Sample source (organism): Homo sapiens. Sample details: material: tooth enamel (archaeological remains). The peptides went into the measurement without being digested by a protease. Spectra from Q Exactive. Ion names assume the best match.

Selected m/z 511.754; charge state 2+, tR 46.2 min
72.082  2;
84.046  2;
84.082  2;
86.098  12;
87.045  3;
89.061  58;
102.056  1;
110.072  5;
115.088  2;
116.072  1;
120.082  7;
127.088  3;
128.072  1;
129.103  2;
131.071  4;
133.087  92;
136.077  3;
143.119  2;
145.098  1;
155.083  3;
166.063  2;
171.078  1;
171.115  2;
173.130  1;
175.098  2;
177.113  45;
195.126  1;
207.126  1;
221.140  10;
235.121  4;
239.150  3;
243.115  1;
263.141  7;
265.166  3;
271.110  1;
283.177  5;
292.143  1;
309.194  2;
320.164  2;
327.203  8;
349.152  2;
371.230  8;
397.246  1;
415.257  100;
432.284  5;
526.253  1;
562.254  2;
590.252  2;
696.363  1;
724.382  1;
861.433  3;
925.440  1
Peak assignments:
263.141,y2 +PF
320.164,y3 +G
925.440,y8
235.121,b2 +PH
590.252,b5 +M(ox)AH
724.382,y7-CH4SO
526.253,b5-CH4SO
696.363,b7-CH4SO
207.126,a2
86.098,imm L/I
110.072,imm H
120.082,imm F
Proposed sequence: PHM(ox)AHLGPF (90%)
Modifications: oxidation on M3
Molecular formula: C47H67N13O11S
Theoretical neutral mass: 1021.4804 Da
Backbone bonds with an ion: 5 of 8
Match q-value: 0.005
Precursor neutral mass: 1021.493 Da
Order taken from the database: M3-H5, P8-F9